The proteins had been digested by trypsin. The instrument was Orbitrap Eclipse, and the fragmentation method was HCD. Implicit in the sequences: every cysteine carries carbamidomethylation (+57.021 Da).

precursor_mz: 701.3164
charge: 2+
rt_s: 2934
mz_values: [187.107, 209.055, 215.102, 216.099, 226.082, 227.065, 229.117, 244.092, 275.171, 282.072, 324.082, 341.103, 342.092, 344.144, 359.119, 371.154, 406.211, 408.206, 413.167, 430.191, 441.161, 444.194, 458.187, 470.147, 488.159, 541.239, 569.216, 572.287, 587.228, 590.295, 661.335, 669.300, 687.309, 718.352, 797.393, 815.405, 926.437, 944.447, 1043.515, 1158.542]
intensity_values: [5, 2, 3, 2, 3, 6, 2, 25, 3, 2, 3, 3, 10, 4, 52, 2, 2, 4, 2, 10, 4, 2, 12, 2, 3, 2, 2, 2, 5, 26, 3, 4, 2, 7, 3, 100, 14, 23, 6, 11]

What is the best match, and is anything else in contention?
DQDVEPGAPSMGAK, secure, 99%

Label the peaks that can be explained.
{"y3": 275.171, "y4": 406.211, "y6": 590.295, "y7": 661.335, "y8": 718.352, "y9": 815.405, "y9^2": 408.206, "y10": 944.447, "y11": 1043.515, "y12": 1158.542, "b2": 244.092, "b3": 359.119, "b4": 458.187, "b5": 587.228, "y6-H2O": 572.287, "y9-H2O": 797.393, "y10-H2O": 926.437, "b2-H2O": 226.082, "b2-NH3": 227.065, "b3-NH3": 342.092, "b4-NH3": 441.161, "b5-H2O": 569.216, "a2": 216.099, "a4": 430.191, "internal DV-CO": 187.107, "internal DV": 215.102, "internal VE": 229.117, "internal DVE": 344.144, "internal PGAPSM": 541.239}

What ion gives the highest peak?
The peak at m/z 815.405 comes from y9, that is, the last 9 residues (PGAPSMGAK), charge 1+.